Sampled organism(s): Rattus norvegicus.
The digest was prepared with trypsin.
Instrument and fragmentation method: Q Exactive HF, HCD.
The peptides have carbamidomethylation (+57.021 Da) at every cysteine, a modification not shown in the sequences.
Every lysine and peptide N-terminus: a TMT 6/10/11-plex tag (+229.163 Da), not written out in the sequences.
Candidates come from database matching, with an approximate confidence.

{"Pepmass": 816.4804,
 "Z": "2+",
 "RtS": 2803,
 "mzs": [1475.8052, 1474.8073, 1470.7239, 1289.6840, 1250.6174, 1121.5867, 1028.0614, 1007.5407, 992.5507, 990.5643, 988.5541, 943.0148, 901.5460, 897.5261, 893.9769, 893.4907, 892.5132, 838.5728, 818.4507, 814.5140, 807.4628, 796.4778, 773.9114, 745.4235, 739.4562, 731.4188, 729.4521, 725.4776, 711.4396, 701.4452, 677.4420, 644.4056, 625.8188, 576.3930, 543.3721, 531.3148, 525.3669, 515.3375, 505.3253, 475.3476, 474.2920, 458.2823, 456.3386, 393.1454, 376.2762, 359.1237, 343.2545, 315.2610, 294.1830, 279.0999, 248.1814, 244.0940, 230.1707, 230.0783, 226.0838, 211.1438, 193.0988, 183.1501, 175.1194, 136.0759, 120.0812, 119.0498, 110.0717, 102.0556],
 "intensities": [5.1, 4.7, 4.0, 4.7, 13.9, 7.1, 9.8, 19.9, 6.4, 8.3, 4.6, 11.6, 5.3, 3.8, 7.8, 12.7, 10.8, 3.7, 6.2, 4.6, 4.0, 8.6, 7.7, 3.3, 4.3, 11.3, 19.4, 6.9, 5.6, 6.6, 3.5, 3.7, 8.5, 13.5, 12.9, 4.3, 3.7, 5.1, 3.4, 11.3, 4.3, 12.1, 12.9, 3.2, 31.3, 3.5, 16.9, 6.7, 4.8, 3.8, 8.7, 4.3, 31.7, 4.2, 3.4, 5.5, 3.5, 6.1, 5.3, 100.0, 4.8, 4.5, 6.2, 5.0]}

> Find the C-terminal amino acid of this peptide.
K = lysine.

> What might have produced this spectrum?
IMGLGLSPEEK [99%]

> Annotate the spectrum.
230.1707 intact tag; 376.2762 y1; 343.2545 b1; 731.4188 y4; 315.2610 a1; 818.4507 y5; 901.5460 b7; 102.0556 imm(E); 1289.6840 y10; 814.5140 b6; 988.5541 y7; 531.3148 b3; 474.2920 b2; 807.4628 prec-H2O++; 644.4056 b4; 505.3253 y2